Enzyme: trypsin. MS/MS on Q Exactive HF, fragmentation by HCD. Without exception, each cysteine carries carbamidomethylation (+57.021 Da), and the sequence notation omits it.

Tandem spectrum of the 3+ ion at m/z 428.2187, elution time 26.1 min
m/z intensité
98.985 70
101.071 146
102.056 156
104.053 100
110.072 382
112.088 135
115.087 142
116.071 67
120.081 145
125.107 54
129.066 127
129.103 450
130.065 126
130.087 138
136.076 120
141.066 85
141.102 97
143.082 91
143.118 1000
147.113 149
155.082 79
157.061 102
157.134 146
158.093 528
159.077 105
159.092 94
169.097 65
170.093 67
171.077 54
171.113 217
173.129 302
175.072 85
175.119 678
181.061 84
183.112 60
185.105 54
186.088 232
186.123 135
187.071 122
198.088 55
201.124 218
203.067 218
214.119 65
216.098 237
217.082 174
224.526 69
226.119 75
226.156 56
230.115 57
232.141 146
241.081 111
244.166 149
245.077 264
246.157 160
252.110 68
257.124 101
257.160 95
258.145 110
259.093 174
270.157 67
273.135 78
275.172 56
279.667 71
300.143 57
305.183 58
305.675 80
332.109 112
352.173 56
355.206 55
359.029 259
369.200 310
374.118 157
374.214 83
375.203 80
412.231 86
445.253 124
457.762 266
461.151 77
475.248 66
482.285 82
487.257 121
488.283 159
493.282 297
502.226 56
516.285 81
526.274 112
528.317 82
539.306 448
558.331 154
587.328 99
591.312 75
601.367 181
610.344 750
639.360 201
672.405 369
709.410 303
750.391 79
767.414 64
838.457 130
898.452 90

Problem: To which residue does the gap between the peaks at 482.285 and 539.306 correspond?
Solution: A difference of 57.021 is observed; it matches glycine (G), residue mass 57.021.

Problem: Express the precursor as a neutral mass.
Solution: 1281.634 Da, from (m/z − 1.00728) × 3.

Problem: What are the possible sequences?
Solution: LSDEEVAGIHGR, 99%

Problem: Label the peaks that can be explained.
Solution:
| m/z | ion |
|---|---|
| 102.056 | imm. E |
| 110.072 | imm. H |
| 112.088 | imm. R-NH3 |
| 158.093 | y1-NH3+ |
| 173.129 | a2+ |
| 175.119 | y1+ |
| 183.112 | b2-H2O+ |
| 185.105 | y3++ |
| 201.124 | b2+ |
| 232.141 | y2+ |
| 270.157 | y5++ |
| 305.675 | y6++ |
| 332.109 | internal SDE |
| 352.173 | y3-NH3+ |
| 355.206 | y7++ |
| 369.200 | y3+ |
| 374.118 | internal DEE |
| 461.151 | internal SDEE |
| 475.248 | y9-H2O++ |
| 482.285 | y4+ |
| 539.306 | y5+ |
| 610.344 | y6+ |
| 709.410 | y7+ |
| 838.457 | y8+ |

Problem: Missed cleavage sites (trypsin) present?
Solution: The peptide contains none.

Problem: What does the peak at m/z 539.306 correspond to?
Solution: At m/z 539.306 the ion is y5+, which denotes the last 5 residues (GIHGR), charge 1+.

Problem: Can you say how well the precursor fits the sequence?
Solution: Error +2.3 ppm vs. calculated m/z 428.2177.

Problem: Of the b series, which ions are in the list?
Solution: b2.